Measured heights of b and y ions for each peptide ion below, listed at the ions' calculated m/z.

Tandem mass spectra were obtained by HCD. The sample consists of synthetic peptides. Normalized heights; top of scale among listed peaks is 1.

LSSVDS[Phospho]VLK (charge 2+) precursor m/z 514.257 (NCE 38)
  914.4230 = 0.040 [y8]
  827.3911 = 0.040 [y7]
  740.3590 = 0.020 [y6]
  641.2906 = 0.010 [y5]
  359.2653 = 0.030 [y3]
  260.1969 = 1.000 [y2]
  201.1234 = 0.080 [b2]
  147.1128 = 0.520 [y1]

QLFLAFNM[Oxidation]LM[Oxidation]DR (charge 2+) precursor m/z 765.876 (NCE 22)
  1356.6327 = 0.010 [b11]
  1289.6017 = 0.400 [y10]
  1241.6057 = 0.030 [b10]
  1142.5333 = 0.390 [y9]
  1094.5703 = 0.020 [b9]
  1029.4492 = 0.930 [y8]
  981.4863 = 0.030 [b8]
  958.4121 = 1.000 [y7]
  834.4509 = 0.020 [b7]
  811.3437 = 0.630 [y6]
  720.4079 = 0.140 [b6]
  701.8465 = 0.040 [y11++]
  697.3008 = 0.150 [y5]
  645.3045 = 0.370 [y10++]
  573.3395 = 0.280 [b5]
  571.7703 = 0.180 [y9++]
  550.2654 = 0.150 [y4]
  515.2283 = 0.100 [y8++]
  502.3024 = 0.290 [b4]
  479.7097 = 0.030 [y7++]
  437.1813 = 0.140 [y3]
  389.2183 = 0.500 [b3]
  290.1459 = 0.130 [y2]
  242.1499 = 0.480 [b2]
  175.1190 = 0.070 [y1]

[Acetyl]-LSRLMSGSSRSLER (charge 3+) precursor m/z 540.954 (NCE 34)
  961.4772 = 0.140 [b9]
  874.4451 = 0.200 [b8]
  787.4131 = 0.200 [b7]
  733.3806 = 0.270 [y13++]
  730.3916 = 0.210 [b6]
  723.8721 = 0.890 [b13++]
  659.3508 = 0.180 [b12++]
  643.3596 = 0.340 [b5]
  611.8141 = 0.820 [y11++]
  602.8088 = 0.160 [b11++]
  559.2928 = 0.170 [b10++]
  555.2720 = 0.390 [y10++]
  512.3191 = 0.250 [b4]
  504.2776 = 0.500 [y4]
  489.7518 = 0.330 [y9++]
  446.2358 = 0.080 [y8++]
  437.7262 = 0.030 [b8++]
  417.2456 = 0.120 [y3]
  399.2350 = 0.280 [b3]
  365.6995 = 0.050 [b6++]
  322.1834 = 0.090 [b5++]
  304.1616 = 0.060 [y2]
  243.1339 = 0.070 [b2]
  175.1190 = 1.000 [y1]

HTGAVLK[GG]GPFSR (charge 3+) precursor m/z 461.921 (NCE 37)
  918.5156 = 0.040 [y7]
  805.4315 = 0.180 [y6]
  579.3250 = 0.150 [b6]
  563.2936 = 1.000 [y5]
  506.2722 = 0.390 [y4]
  466.2408 = 0.390 [b5]
  411.2350 = 0.020 [b7++]
  409.2194 = 0.150 [y3]
  403.2194 = 0.010 [y6++]
  367.1725 = 0.280 [b4]
  296.1353 = 0.050 [b3]
  282.1505 = 0.020 [y5++]
  262.1510 = 0.090 [y2]
  253.6397 = 0.080 [y4++]
  239.1139 = 0.200 [b2]
  175.1190 = 0.140 [y1]

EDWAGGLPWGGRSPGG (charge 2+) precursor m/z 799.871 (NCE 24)
  1369.6284 = 0.040 [b13]
  1282.5963 = 0.020 [b12]
  1168.5858 = 0.070 [y13]
  1097.5487 = 0.170 [y12]
  1040.5272 = 0.060 [y11]
  1012.4523 = 0.020 [b9]
  983.5057 = 0.040 [y10]
  870.4217 = 1.000 [y9]
  773.3689 = 0.040 [y8]
  729.3203 = 0.240 [b7]
  677.8362 = 0.060 [y14++]
  616.2361 = 0.060 [b6]
  587.2896 = 0.130 [y7]
  584.7965 = 0.020 [y13++]
  559.2147 = 0.020 [b5]
  530.2681 = 0.030 [y6]
  502.1932 = 0.050 [b4]
  473.2467 = 0.010 [y5]
  435.7145 = 0.040 [y9++]
  431.1561 = 0.070 [b3]
  317.1456 = 0.020 [y4]
  245.0768 = 0.020 [b2]
  230.1135 = 0.070 [y3]

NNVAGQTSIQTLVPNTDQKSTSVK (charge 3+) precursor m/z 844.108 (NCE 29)
  1645.8755 = 0.040 [y15]
  1517.8170 = 0.060 [y14]
  1303.6852 = 0.190 [y12]
  1204.6168 = 1.000 [y11]
  1151.6161 = 0.050 [y22++]
  1107.5641 = 0.050 [y10]
  1102.0819 = 0.250 [y21++]
  1066.5634 = 0.180 [y20++]
  974.0233 = 0.060 [y18++]
  923.4995 = 0.040 [y17++]
  892.4734 = 0.030 [y8]
  823.4414 = 0.050 [y15++]
  777.4465 = 0.050 [y7]
  685.3264 = 0.040 [b7]
  652.3463 = 0.050 [y12++]
  602.8120 = 0.280 [y11++]
  521.2930 = 0.040 [y5]
  399.1987 = 0.070 [b4]
  328.1616 = 0.480 [b3]
  229.0931 = 0.640 [b2]
  147.1128 = 0.030 [y1]

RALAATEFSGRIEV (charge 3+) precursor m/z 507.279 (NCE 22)
  936.4785 = 0.080 [y8]
  860.4625 = 0.090 [b8]
  807.4359 = 0.540 [y7]
  713.3940 = 1.000 [b7]
  701.8755 = 0.590 [b13++]
  660.3675 = 0.890 [y6]
  637.3542 = 0.160 [b12++]
  584.3515 = 0.270 [b6]
  580.8122 = 0.090 [b11++]
  573.3355 = 0.480 [y5]
  519.2667 = 0.050 [y9++]
  483.3038 = 0.350 [b5]
  474.2509 = 0.120 [b9++]
  468.7429 = 0.020 [y8++]
  430.7349 = 0.110 [b8++]
  412.2667 = 0.090 [b4]
  404.2216 = 0.420 [y7++]
  357.2007 = 0.120 [b7++]
  330.6874 = 0.100 [y6++]
  292.6794 = 0.070 [b6++]
  247.1288 = 0.030 [y2]
  118.0863 = 0.210 [y1]

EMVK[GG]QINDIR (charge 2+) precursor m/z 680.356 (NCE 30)
  1099.6218 = 0.260 [y8]
  1072.5092 = 0.040 [b8]
  1000.5534 = 0.690 [y7]
  843.4393 = 0.040 [b6]
  758.4155 = 1.000 [y6]
  730.3552 = 0.040 [b5]
  630.3569 = 0.570 [y5]
  615.8348 = 0.050 [y9++]
  602.2966 = 0.070 [b4]
  550.3146 = 0.410 [y8++]
  517.2729 = 0.440 [y4]
  500.7803 = 0.420 [y7++]
  403.2299 = 0.120 [y3]
  360.1588 = 0.040 [b3]
  288.2030 = 0.940 [y2]
  261.0904 = 0.360 [b2]
  175.1190 = 0.190 [y1]

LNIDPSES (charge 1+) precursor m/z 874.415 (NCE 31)
  769.3727 = 0.050 [b7]
  647.2883 = 0.020 [y6]
  640.3301 = 0.030 [b6]
  534.2042 = 0.150 [y5]
  456.2453 = 0.140 [b4]
  419.1772 = 1.000 [y4]
  341.2183 = 0.060 [b3]
  322.1245 = 0.110 [y3]
  235.0925 = 0.080 [y2]
  228.1343 = 0.560 [b2]

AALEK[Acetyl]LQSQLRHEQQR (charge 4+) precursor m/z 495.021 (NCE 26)
  861.4557 = 0.110 [y13++]
  796.9344 = 0.230 [y12++]
  711.8817 = 0.350 [y11++]
  655.3396 = 0.350 [y10++]
  636.0133 = 0.210 [y15+++]
  612.3342 = 1.000 [y14+++]
  591.3104 = 0.320 [y9++]
  574.6396 = 0.380 [y13+++]
  555.3137 = 0.030 [b5]
  547.7943 = 0.050 [y8++]
  531.6254 = 0.340 [y12+++]
  483.7650 = 0.050 [y7++]
  474.9235 = 0.090 [y11+++]
  437.2289 = 0.030 [y10+++]
  431.2361 = 0.040 [y3]
  427.2230 = 0.020 [y6++]
  394.5427 = 0.020 [y9+++]
  385.2082 = 0.010 [b4]
  256.1656 = 0.040 [b3]
  143.0815 = 0.170 [b2]